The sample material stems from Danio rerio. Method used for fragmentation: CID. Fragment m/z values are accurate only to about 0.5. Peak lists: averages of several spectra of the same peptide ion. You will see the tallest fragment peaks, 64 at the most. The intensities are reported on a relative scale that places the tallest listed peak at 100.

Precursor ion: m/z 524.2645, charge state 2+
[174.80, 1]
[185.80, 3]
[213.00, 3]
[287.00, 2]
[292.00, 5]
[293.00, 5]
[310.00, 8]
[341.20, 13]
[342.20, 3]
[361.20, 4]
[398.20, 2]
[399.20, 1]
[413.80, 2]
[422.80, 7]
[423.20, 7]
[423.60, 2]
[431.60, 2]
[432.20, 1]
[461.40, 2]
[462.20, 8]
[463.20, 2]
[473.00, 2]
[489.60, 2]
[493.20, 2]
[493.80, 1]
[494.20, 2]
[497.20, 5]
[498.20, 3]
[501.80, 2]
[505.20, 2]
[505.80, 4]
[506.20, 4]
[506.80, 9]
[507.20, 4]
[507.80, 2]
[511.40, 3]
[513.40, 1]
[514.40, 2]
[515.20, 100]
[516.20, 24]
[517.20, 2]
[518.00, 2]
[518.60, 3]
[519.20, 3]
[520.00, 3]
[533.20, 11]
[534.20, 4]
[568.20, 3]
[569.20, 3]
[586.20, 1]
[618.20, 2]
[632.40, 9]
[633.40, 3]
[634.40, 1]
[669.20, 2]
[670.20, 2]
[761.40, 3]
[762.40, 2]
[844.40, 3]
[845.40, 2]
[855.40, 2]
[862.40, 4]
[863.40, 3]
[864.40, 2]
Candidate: ANTEVATWR (prob. 99%)
Elemental formula: C45H70N14O15; Share of listed intensity explained: 19%; Residues whose order the peaks leave open: A1-N2, W8-R9
Ions assigned: y2 at 361.20; b4-18 at 398.20; y3 at 462.20; y3 isotope at 463.20; b5-18 at 497.20; y4 at 533.20; y4 isotope at 534.20; b6-18 at 568.20; y5 at 632.40; y5 isotope at 633.40; y6 at 761.40; y7-18 at 844.40; y7 at 862.40